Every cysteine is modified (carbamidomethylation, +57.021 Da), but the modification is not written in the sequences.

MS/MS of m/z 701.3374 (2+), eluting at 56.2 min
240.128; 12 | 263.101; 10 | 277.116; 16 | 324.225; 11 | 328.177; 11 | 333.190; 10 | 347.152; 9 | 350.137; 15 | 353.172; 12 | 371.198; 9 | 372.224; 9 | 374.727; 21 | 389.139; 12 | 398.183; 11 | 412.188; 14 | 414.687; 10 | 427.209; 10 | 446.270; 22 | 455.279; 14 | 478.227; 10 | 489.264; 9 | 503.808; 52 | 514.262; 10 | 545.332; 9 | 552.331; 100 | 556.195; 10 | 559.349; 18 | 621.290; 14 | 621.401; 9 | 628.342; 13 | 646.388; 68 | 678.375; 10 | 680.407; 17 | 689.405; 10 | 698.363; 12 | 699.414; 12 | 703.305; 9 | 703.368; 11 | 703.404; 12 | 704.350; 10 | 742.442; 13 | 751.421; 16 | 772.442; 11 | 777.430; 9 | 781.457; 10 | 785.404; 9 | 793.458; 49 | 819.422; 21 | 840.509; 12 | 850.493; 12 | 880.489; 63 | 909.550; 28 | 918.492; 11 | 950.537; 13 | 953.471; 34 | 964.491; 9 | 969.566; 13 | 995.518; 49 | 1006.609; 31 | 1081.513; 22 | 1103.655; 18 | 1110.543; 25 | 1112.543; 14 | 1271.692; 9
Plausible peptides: {"GSFDDSFSLASLR": 0.99}
Modifications: none | Molecular formula: C61H92N16O22 | Calculated mass: 1400.6572 Da | Mass error: +2.2 ppm | Explained intensity: 28% | Bonds covered: 7 of 12 | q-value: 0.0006 | Precursor neutral mass: 1400.660 Da | Residues the ladder does not order: G1-F3, A10-R13
Fragment annotation:
646.39: y(6)
880.49: y(8)
995.52: y(9)
793.46: y(7)
1110.54: y(10)
446.27: y(4)
559.35: y(5)
350.14: int(SFD)
389.14: b(4)-H2O

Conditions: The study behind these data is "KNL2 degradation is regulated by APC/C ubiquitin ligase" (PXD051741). The sample was obtained from Arabidopsis thaliana. GS-tagged KNL2 was affinity-purified on IgG magnetic beads from PSB-D cell extracts, separated by SDS-PAGE, and the gel lanes were sliced and digested in-gel with trypsin. Peptides were run on a C18 nanoLC coupled to a maXis plus UHR-QTOF with DDA and CID. The sample: extract: IgG bead affinity purification, in-gel tryptic digest. Digestion of the proteins employed trypsin. MS instrument: maXis.